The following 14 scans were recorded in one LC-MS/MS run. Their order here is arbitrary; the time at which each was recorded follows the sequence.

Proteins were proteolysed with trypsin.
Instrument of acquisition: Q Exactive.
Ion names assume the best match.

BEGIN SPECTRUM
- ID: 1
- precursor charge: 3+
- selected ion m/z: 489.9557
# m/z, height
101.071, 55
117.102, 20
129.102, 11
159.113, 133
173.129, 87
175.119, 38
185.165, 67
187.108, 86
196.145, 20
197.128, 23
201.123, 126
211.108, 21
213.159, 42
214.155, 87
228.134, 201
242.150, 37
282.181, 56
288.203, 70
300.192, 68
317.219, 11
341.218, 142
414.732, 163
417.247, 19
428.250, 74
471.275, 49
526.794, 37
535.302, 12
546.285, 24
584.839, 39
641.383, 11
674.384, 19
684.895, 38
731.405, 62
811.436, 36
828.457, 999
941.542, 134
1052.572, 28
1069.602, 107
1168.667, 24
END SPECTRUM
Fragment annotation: immonium Q at 101.071; a2 at 159.113; int(SL-CO) at 173.129; y1 at 175.119; int(LV-CO) at 185.165; b2 at 187.108; int(SL) at 201.123; int(LV) at 213.159; int(QI-CO) at 214.155; int(VQ) at 228.134; int(QI) at 242.150; b3-H2O at 282.181; y2 at 288.203; b3 at 300.192; int(LVQ) at 341.218; y7++ at 414.732; y3 at 417.247; int(SLVQ) at 428.250; y8++ at 471.275; y9-NH3++ at 526.794; y9++ at 535.302; y4 at 546.285; y10++ at 584.839; y11++ at 641.383; y5 at 674.384; y12++ at 684.895; y6 at 731.405; y7-NH3 at 811.436; y7 at 828.457; y8 at 941.542; y9-NH3 at 1052.572; y9 at 1069.602; y10 at 1168.667
Candidate sequences:
  VSLVQIPGKEELR: 0.99
Recorded at 98.2 min

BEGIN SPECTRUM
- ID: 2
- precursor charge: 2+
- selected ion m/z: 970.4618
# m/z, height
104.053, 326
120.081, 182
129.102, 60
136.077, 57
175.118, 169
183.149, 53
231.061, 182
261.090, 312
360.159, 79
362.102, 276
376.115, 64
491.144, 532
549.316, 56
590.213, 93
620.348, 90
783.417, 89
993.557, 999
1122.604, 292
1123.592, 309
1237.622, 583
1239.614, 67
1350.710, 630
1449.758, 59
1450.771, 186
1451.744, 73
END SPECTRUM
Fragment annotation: immonium M at 104.053; immonium F at 120.081; immonium Y at 136.077; y1 at 175.118; b2 at 231.061; int(ME) at 261.090; int(MEV) at 360.159; b3 at 362.102; int(DME) at 376.115; b4 at 491.144; y4 at 549.316; b5 at 590.213; y5 at 620.348; y6 at 783.417; y8 at 993.557; y9 at 1122.604; y10 at 1237.622; y11 at 1350.710; y12 at 1449.758
Candidate sequences:
  DDMEVLDEPLYANFLR: 0.99
Recorded at 196.1 min

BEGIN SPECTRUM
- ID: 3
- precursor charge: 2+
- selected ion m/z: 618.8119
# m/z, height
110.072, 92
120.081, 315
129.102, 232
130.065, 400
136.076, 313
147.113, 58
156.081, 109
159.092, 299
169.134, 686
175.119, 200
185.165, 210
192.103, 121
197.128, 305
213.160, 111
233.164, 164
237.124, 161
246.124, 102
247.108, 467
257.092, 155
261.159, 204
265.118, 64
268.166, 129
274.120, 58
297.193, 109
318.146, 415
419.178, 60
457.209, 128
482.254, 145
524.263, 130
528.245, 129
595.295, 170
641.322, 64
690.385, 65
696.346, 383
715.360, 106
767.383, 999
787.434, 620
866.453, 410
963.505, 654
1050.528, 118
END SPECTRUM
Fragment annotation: immonium Y at 136.076; immonium W at 159.092; int(PV-CO) at 169.134; y1 at 175.119; int(PV) at 197.128; a2 at 246.124; int(PVA) at 268.166; b2 at 274.120; y8++ at 482.254; y3 at 524.263; y4 at 595.295; y5 at 696.346; y6 at 767.383; y7 at 866.453; y8 at 963.505; y9 at 1050.528
Candidate sequences:
  WSPVATAWYR: 0.99
Recorded at 128.5 min

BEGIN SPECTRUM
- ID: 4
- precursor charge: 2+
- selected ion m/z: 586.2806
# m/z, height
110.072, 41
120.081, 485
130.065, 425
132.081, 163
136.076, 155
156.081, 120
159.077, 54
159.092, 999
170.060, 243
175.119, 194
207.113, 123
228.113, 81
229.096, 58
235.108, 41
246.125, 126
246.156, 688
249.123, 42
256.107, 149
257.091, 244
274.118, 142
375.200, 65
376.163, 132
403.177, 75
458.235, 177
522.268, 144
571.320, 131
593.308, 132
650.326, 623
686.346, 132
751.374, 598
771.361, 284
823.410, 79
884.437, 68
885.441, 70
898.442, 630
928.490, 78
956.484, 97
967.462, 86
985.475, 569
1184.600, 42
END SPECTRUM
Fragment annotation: immonium F at 120.081; int(TG) at 159.077; immonium W at 159.092; y1 at 175.119; int(SF-CO) at 207.113; int(SF) at 235.108; a2 at 246.125; y2 at 246.156; int(FT) at 249.123; b2-H2O at 256.107; b2 at 274.118; y3 at 375.200; b3-H2O at 403.177; y4 at 522.268; y5 at 593.308; y6 at 650.326; y7 at 751.374; y8 at 898.442; y9-H2O at 967.462; y9 at 985.475
Candidate sequences:
  WSFTGAFEAR: 0.99
Recorded at 134.4 min

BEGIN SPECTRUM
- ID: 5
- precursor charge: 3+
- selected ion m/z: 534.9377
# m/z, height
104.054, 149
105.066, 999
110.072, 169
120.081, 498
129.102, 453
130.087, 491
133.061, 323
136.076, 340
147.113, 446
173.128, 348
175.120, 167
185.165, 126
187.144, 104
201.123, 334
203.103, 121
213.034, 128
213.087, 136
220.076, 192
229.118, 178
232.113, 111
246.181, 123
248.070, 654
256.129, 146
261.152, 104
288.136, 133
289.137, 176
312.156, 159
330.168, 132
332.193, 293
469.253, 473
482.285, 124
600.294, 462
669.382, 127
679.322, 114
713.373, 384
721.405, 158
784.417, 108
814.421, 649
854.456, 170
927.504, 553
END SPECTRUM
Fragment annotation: immonium M at 104.054; immonium H at 110.072; y1-H2O at 129.102; y1-NH3 at 130.087; y1 at 147.113; int(TV-CO) at 173.128; int(TV) at 201.123; a2 at 220.076; int(VE) at 229.118; b2 at 248.070; y3 at 261.152; int(VET-H2O) at 312.156; int(VET) at 330.168; y4 at 332.193; y5 at 469.253; y6 at 600.294; y7 at 713.373; y8 at 814.421; y9 at 927.504
Candidate sequences:
  SC(cam)VETVLTLMHAGGK: 0.99
Recorded at 137.4 min

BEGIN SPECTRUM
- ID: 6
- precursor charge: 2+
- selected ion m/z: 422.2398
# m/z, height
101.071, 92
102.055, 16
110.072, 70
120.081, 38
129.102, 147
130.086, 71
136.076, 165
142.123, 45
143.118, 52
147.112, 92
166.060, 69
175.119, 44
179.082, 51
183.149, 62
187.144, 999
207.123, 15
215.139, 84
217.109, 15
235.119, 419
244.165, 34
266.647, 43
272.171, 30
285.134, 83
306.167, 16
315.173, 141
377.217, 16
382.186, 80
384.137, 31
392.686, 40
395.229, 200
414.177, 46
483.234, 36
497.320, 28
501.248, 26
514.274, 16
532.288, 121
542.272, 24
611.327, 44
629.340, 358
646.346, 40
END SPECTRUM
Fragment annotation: immonium H at 110.072; immonium F at 120.081; y1-H2O at 129.102; y1-NH3 at 130.086; y1 at 147.112; a2 at 187.144; int(PH-CO) at 207.123; b2 at 215.139; int(PH) at 235.119; y4++ at 266.647; int(HF) at 285.134; y5-H2O++ at 306.167; y5++ at 315.173; y3-H2O at 377.217; int(PHF) at 382.186; y3 at 395.229; int(PHFT) at 483.234; y4-H2O at 514.274; y4 at 532.288; y5-H2O at 611.327; y5 at 629.340
Candidate sequences:
  TLPHFTK: 0.90
Recorded at 44.2 min

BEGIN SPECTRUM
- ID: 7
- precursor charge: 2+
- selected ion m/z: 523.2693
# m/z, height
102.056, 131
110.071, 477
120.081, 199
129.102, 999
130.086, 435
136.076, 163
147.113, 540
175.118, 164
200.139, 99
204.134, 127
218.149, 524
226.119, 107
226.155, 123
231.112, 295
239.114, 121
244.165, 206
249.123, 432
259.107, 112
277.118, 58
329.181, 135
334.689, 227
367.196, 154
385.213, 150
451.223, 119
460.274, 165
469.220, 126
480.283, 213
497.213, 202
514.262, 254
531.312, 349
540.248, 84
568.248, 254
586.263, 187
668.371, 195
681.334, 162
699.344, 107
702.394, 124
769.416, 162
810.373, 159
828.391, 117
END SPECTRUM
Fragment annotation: a1 at 102.056; immonium H at 110.071; immonium F at 120.081; y1-H2O at 129.102; y1-NH3 at 130.086; y1 at 147.113; y2-H2O at 200.139; y2 at 218.149; int(TH) at 239.114; a2 at 249.123; b2-H2O at 259.107; b2 at 277.118; y3-H2O at 329.181; y6++ at 334.689; y7++ at 385.213; y4 at 460.274; b4-H2O at 497.213; p-H2O++ at 514.262; y5 at 531.312; b5-H2O at 568.248; b5 at 586.263; y6 at 668.371; b6-H2O at 681.334; b6 at 699.344; y7 at 769.416; b7-H2O at 810.373; b7 at 828.391
Candidate sequences:
  EFTHAIEAK: 0.99
Recorded at 39.0 min

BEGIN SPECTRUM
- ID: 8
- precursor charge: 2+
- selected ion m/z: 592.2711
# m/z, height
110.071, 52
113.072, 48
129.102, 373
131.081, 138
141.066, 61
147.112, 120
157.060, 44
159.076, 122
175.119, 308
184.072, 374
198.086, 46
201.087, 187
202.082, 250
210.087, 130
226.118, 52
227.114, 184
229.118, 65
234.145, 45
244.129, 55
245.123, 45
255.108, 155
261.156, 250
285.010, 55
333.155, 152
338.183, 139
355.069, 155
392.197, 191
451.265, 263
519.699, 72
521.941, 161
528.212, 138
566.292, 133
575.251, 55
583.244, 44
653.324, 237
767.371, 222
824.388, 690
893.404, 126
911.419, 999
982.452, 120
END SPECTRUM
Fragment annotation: int(SA-CO) at 131.081; int(SA-H2O) at 141.066; int(SA) at 159.076; y1 at 175.119; b3-H2O at 184.072; b3 at 202.082; int(DI) at 229.118; b4-H2O at 255.108; y2 at 338.183; y3 at 451.265; y4 at 566.292; y5 at 653.324; y6 at 767.371; y7 at 824.388; y8-H2O at 893.404; y8 at 911.419; y9 at 982.452
Candidate sequences:
  GGSASGNSDIYR: 0.99
Recorded at 32.5 min

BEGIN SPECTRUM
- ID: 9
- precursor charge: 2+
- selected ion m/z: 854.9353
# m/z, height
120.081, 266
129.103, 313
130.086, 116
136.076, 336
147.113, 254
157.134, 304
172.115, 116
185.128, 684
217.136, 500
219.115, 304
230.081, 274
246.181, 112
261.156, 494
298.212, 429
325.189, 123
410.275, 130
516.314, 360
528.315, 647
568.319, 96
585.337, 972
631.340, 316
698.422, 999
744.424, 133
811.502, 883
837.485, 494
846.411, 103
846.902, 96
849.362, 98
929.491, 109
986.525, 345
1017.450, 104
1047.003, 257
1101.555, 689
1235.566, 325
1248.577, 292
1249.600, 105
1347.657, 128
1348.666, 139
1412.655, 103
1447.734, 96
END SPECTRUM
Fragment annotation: y1-H2O at 129.103; y1-NH3 at 130.086; immonium Y at 136.076; y1 at 147.113; a2 at 157.134; b2 at 185.128; y2 at 246.181; b3 at 298.212; y5 at 516.314; y6 at 631.340; y7 at 744.424; p-NH3++ at 846.411; y10 at 986.525; y11 at 1101.555; y12 at 1248.577; y13-CH4SO at 1347.657; y13-CH4SO 13C at 1348.666
Candidate sequences:
  ALLYM(ox)DGGQIDGNVVK: 0.99
Recorded at 106.2 min

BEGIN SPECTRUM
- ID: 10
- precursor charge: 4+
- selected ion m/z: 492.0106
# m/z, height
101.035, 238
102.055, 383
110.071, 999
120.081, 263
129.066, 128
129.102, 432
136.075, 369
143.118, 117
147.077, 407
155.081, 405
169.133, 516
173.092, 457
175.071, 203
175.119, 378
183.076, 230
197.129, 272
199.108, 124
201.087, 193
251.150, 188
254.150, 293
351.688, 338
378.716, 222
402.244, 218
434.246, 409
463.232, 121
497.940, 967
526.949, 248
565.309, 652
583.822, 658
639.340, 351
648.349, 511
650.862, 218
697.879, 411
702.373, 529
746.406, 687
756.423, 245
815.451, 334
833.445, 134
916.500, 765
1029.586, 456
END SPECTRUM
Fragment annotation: a1 at 102.055; immonium H at 110.071; immonium Y at 136.075; int(SS-CO) at 147.077; int(PV-CO) at 169.133; a2 at 173.092; int(SS) at 175.071; y1 at 175.119; b2-H2O at 183.076; int(PV) at 197.129; b2 at 201.087; int(HL) at 251.150; y5++ at 351.688; y3 at 402.244; int(PVEH) at 463.232; y12+++ at 497.940; y13+++ at 526.949; y4 at 565.309; y9++ at 583.822; y10-H2O++ at 639.340; y10++ at 648.349; y11++ at 697.879; y5 at 702.373; y12++ at 746.406; y6 at 815.451; y14++ at 833.445; y7 at 916.500; y8 at 1029.586
Candidate sequences:
  EAVSSPVEHLTLHYQVR: 0.99
Recorded at 101.8 min

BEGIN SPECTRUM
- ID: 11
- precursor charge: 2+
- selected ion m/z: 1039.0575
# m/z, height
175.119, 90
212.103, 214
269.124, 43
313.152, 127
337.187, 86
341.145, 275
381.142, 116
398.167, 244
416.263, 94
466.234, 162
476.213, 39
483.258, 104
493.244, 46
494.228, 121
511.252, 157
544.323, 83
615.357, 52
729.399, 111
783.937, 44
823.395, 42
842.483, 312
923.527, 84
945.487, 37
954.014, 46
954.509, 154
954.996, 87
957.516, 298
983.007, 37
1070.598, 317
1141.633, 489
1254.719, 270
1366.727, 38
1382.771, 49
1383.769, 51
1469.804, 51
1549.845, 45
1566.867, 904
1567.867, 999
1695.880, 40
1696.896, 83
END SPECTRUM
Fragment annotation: y1 at 175.119; int(PN) at 212.103; int(GPN) at 269.124; int(PSQ) at 313.152; int(PNE) at 341.145; int(GPNE) at 398.167; y4 at 416.263; a5 at 483.258; b5-H2O at 493.244; b5-NH3 at 494.228; b5 at 511.252; y5 at 544.323; y6 at 615.357; y7 at 729.399; y15++ at 783.937; b8 at 823.395; y8 at 842.483; y18-NH3++ at 945.487; y18++ at 954.014; y9 at 957.516; y10 at 1070.598; y11 at 1141.633; y12 at 1254.719; y13 at 1382.771; y13 13C at 1383.769; y14 at 1469.804; y15-NH3 at 1549.845; y15 at 1566.867; y15 13C at 1567.867; y16 at 1695.880
Candidate sequences:
  IGPNEPSQLAIDLNAQGLAR: 0.99
Recorded at 141.5 min

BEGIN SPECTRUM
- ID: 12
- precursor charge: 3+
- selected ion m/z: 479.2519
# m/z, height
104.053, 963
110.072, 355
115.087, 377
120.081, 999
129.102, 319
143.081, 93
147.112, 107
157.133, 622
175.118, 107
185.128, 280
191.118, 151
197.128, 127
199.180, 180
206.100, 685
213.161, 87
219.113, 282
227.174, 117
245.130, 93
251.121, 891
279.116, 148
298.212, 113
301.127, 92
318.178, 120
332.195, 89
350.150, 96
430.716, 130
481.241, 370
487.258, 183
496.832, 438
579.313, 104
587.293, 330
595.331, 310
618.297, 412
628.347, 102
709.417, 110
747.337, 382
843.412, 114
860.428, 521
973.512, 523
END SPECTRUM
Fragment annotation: immonium M at 104.053; immonium H at 110.072; immonium F at 120.081; y1-H2O at 129.102; y1 at 147.112; int(AI-CO) at 157.133; int(AI) at 185.128; int(FA-CO) at 191.118; int(IL-CO) at 199.180; int(FA) at 219.113; int(IL) at 227.174; a2 at 251.121; b2 at 279.116; int(AIL) at 298.212; int(HY) at 301.127; y3 at 318.178; int(FAI) at 332.195; b3 at 350.150; y7++ at 430.716; y4 at 481.241; y8++ at 487.258; y10++ at 579.313; y5 at 618.297; y6 at 747.337; y7-NH3 at 843.412; y7 at 860.428; y8 at 973.512
Candidate sequences:
  MFAILLEHYNGK: 0.99
Recorded at 132.4 min

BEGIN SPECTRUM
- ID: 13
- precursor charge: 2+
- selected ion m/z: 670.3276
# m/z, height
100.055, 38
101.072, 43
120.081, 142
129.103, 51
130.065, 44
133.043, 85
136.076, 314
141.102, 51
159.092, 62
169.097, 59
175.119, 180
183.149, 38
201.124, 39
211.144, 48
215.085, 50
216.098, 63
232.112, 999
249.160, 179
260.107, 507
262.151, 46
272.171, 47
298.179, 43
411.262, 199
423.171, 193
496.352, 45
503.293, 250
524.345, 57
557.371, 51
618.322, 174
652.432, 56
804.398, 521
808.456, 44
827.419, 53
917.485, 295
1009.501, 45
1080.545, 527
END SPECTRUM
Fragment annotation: immonium Q at 101.072; a1 at 133.043; immonium Y at 136.076; immonium W at 159.092; y1 at 175.119; int(QS) at 216.098; a2 at 232.112; b2 at 260.107; y2 at 262.151; b3 at 423.171; y4 at 503.293; y5 at 618.322; y6 at 804.398; y7 at 917.485; y8 at 1080.545
Candidate sequences:
  C(cam)VYIWDLQSR: 0.99
Recorded at 134.7 min

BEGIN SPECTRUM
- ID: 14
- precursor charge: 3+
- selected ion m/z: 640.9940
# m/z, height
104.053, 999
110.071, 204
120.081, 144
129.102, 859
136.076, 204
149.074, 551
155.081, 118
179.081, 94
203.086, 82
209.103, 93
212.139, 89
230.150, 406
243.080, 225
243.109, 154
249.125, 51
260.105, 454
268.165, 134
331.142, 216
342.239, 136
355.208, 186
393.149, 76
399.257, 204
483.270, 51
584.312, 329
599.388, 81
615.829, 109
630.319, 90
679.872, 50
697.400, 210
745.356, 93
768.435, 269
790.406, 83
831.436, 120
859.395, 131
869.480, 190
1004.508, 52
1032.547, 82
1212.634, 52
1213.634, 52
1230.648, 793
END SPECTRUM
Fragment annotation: immonium M at 104.053; immonium H at 110.071; y1-H2O at 129.102; immonium Y at 136.076; int(AM) at 203.086; int(HA) at 209.103; int(TK-H2O) at 212.139; int(TK) at 230.150; b2-NH3 at 243.080; b2 at 260.105; b3 at 331.142; y3 at 355.208; y4 at 483.270; y5 at 584.312; y11++ at 615.829; y12++ at 679.872; y6 at 697.400; y7 at 768.435; y15++ at 831.436; y8 at 869.480; y9 at 1032.547; y11-H2O at 1212.634; y11-NH3 at 1213.634; y11 at 1230.648
Candidate sequences:
  MQAMTKPTYTAITQHAK: 0.99
Recorded at 65.5 min